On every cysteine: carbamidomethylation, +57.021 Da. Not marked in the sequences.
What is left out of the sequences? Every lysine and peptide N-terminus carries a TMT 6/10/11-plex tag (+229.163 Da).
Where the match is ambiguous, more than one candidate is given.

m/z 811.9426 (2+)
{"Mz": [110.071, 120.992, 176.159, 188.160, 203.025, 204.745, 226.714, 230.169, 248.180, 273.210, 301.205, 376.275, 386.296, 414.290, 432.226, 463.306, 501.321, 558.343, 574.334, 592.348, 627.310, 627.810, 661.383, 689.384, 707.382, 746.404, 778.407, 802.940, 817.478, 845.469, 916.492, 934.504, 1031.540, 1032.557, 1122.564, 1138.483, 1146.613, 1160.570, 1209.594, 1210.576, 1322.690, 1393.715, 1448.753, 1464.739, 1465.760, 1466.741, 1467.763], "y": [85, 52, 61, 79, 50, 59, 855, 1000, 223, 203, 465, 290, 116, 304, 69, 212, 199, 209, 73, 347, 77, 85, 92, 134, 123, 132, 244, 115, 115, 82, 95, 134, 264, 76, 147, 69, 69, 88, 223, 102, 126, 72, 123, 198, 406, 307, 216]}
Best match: AISGMGVADESK
Certainty: almost certain
Modifications: only the fixed ones | Elemental formula: C63[13C]8H121N15[15N]2O23S | Backbone bonds with an ion: 11 of 11
Fragment ions:
* 230.17 = whole tag
* 273.21 = a1
* 301.21 = b1
* 376.28 = y1
* 386.30 = a2
* 414.29 = b2
* 463.31 = y2
* 501.32 = b3
* 558.34 = b4
* 574.33 = y3-H2O
* 592.35 = y3
* 661.38 = a5
* 689.38 = b5
* 707.38 = y4
* 746.40 = b6
* 778.41 = y5
* 802.94 = parent-H2O(2+)
* 817.48 = a7
* 845.47 = b7
* 934.50 = y7
* 1031.54 = b9
* 1032.56 = b9+i
* 1122.56 = y9
* 1160.57 = b10
* 1209.59 = y10
* 1322.69 = y11

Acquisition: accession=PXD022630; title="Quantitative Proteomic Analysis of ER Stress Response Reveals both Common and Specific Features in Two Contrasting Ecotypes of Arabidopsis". The sample was obtained from Arabidopsis thaliana. Peptides were produced with trypsin as the protease. Tandem mass spectra were obtained on Q Exactive by means of HCD fragmentation.